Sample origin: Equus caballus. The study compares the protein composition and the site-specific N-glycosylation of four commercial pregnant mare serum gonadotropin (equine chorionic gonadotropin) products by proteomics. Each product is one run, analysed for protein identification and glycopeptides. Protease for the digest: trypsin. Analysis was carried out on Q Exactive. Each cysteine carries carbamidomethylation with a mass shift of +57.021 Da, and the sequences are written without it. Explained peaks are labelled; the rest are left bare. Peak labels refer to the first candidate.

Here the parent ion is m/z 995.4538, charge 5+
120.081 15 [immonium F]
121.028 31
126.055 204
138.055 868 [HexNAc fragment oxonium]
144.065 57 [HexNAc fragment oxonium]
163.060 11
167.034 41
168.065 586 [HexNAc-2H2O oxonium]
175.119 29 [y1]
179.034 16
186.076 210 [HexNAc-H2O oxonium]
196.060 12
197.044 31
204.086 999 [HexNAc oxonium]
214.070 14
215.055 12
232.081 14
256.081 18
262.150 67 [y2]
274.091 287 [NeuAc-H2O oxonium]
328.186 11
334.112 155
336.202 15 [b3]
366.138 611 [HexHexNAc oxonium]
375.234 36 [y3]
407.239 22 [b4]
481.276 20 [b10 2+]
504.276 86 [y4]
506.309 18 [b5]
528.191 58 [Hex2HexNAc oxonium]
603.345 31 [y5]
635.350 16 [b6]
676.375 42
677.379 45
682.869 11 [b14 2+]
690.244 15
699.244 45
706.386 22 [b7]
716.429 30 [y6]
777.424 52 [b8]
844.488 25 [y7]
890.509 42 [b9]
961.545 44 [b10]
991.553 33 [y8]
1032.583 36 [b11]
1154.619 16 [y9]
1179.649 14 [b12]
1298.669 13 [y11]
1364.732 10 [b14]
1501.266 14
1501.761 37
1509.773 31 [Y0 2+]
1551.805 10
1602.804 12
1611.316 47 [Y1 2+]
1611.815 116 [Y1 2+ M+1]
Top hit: VVHAVEAALAAFNAQNNGSYFQLVEISR carrying about 1955 Da of N-glycan of unsettled composition (probable)
Observed mass: 4972.233 Da